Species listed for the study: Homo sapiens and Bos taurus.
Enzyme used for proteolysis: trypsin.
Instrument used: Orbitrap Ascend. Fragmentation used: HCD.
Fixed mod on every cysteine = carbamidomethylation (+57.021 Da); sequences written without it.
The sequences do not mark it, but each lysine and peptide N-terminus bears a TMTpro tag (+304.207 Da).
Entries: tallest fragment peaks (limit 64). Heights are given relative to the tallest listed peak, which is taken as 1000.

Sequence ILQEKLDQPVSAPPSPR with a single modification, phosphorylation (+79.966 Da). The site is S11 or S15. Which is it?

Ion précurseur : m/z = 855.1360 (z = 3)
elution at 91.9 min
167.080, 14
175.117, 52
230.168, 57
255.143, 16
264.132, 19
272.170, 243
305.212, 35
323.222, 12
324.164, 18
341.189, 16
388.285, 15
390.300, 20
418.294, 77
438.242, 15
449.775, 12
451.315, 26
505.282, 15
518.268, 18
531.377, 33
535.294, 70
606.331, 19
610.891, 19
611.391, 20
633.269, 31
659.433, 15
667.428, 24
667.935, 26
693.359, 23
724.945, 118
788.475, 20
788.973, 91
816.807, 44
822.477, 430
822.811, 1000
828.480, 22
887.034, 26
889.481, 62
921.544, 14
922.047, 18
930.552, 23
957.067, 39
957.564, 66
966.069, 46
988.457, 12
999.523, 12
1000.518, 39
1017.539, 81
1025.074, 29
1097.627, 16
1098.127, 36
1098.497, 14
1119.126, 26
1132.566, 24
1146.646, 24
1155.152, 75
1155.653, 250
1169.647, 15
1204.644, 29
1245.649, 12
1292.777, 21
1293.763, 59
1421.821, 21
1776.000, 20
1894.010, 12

The modification resides on S15; written in full, ILQEKLDQPVSAPPS(ph)PR. With the modification on S15 there is a fit to y5 at 633.269, b11²⁺ at 930.552 and b12²⁺ at 966.069; with it on S11 there is not.

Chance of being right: 99%
Interpreted peaks:
y1	175.117
y2-NH3	255.143
y2	272.170
tag ion	305.212
y3-H3PO4	341.189
a1	390.300
b1	418.294
y4-H3PO4	438.242
b2	531.377
y5-H3PO4	535.294
y6-H3PO4	606.331
b5²⁺	610.891
b5²⁺ 13C	611.391
y5	633.269
b3	659.433
b6²⁺	667.428
b6²⁺ 13C	667.935
y7-H3PO4	693.359
b7²⁺	724.945
b4	788.475
b8²⁺	788.973
parent-H3PO4³⁺	822.477
parent-H3PO4³⁺ 13C	822.811
b10²⁺	887.034
y9-H3PO4	889.481
b11-H2O²⁺	921.544
b11-H2O²⁺ 13C	922.047
b11²⁺	930.552
b12-H2O²⁺	957.067
b12-H2O²⁺ 13C	957.564
b12²⁺	966.069
y10-H3PO4	1017.539
b15-H3PO4²⁺	1097.627
b15-H3PO4²⁺ 13C	1098.127
y10-NH3	1098.497
y11-H3PO4	1132.566
y12-H3PO4	1245.649